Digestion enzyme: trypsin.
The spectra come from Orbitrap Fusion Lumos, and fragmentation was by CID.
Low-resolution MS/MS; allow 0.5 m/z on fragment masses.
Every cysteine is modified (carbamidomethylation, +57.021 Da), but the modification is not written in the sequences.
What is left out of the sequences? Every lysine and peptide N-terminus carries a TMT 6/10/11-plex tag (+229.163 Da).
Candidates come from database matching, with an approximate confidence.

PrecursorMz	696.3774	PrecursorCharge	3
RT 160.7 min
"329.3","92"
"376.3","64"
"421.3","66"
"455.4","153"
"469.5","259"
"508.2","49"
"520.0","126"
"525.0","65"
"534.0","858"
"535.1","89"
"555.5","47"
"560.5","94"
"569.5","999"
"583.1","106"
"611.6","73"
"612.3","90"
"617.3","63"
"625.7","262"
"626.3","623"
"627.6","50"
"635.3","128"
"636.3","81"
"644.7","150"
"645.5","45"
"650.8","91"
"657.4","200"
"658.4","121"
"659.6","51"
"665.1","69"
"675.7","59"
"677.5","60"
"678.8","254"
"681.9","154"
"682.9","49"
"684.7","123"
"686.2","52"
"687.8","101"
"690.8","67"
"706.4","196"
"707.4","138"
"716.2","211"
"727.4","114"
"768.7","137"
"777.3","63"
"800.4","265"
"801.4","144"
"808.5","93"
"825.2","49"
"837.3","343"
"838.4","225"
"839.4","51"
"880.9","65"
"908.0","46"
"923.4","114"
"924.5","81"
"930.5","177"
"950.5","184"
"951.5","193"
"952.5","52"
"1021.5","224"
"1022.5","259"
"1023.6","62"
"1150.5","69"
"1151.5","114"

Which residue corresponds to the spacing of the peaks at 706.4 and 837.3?
Delta = 130.9; match: methionine (M) (residue mass 131.0).

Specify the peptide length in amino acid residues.
It contains 17 residues.

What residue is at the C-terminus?
Arginine [R].

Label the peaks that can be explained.
y3: 421.3
y5: 635.3
y6: 706.4
y7: 837.3
y8: 950.5
y9: 1021.5
y10: 1150.5
y11++: 644.7
b6: 800.4
b7++: 469.5
b8++: 534.0
b9++: 569.5
b10++: 625.7
b12++: 727.4
b13++: 777.3
a5: 657.4
b6 M+1: 801.4
y7 M+1: 838.4

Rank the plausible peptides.
GTPLSDHEALMATLFVR
Estimated confidence: 99%